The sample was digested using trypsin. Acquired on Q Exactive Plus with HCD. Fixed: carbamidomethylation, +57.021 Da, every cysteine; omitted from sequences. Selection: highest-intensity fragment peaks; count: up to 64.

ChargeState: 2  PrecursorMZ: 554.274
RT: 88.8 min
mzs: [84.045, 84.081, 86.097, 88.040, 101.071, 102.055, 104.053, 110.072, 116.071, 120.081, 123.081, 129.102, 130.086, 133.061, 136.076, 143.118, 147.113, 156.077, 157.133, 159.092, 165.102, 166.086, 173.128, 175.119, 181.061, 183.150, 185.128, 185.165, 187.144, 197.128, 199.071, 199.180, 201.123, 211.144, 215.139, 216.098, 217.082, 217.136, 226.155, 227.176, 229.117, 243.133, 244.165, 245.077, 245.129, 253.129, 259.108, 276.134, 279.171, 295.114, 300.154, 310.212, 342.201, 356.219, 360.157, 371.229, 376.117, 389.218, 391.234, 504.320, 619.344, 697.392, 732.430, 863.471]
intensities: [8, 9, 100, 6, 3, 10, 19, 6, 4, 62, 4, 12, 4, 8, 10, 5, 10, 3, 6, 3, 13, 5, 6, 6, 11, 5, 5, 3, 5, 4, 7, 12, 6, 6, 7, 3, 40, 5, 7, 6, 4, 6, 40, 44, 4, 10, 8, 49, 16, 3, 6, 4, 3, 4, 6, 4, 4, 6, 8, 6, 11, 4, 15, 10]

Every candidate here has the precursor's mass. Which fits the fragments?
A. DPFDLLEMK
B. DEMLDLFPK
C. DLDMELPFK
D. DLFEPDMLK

B fits best.

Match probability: 99%
Ions assigned: 147.113 = y1 | 244.165 = y2 | 391.234 = y3 | 504.320 = y4 | 619.344 = y5 | 732.430 = y6 | 863.471 = y7 | 245.077 = b2 | 376.117 = b3 | 129.102 = y1-18 | 130.086 = y1-17 | 226.155 = y2-18 | 88.040 = a1 | 217.082 = a2 | 201.123 = internal-LD-28 | 217.136 = internal-FP-28 | 229.117 = internal-LD | 245.129 = internal-FP | 342.201 = internal-LDL | 360.157 = internal-MLD | 84.045 = immonium E-18 | 84.081 = immonium K-17 | 86.097 = immonium L/I | 102.055 = immonium E | 104.053 = immonium M | 120.081 = immonium F